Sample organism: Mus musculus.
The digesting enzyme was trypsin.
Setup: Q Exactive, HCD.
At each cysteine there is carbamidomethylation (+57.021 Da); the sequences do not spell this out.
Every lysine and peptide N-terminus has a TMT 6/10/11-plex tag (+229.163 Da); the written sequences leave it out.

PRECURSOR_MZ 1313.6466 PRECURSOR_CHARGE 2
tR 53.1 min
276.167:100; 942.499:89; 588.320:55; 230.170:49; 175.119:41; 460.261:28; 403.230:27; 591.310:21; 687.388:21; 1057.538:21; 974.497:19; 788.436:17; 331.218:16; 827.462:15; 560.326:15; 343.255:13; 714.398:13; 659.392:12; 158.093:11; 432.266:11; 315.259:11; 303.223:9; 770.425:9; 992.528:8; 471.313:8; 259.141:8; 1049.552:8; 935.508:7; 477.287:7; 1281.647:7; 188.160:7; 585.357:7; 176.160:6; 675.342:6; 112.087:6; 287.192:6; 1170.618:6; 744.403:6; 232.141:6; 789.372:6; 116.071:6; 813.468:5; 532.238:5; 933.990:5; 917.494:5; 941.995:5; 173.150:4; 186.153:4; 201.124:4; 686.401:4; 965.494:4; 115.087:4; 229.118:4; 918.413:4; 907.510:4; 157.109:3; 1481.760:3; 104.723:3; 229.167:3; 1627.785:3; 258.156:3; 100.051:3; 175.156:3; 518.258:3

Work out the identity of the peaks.
  175.119 y1
  276.167 y2
  591.310 y5
  789.372 y14^2
  331.218 b1
  460.261 b2
  588.320 b3
  687.388 b4
  788.436 b5
  935.508 b6
  992.528 b7
  1049.552 b8
  157.109 y1-18
  158.093 y1-17
  258.156 y2-18
  259.141 y2-17
  918.413 y8-64
  1627.785 y16-64
  770.425 b5-18
  917.494 b6-18
  303.223 a1
  432.266 a2
  560.326 a3
  659.392 a4
  907.510 a6
  1281.647 precursor-64^2
  201.124 int. VT
  229.118 int. VE
  112.087 imm(R-17)
  230.170 cleaved tag

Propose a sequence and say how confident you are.
1) TEQVTFGGPTAQVVEM(+15.99)DLSDTR, probability 0.99

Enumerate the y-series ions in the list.
y1, y2, y5 and y14.

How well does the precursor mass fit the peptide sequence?
Theoretical m/z 1313.6470; mass error -0.3 ppm.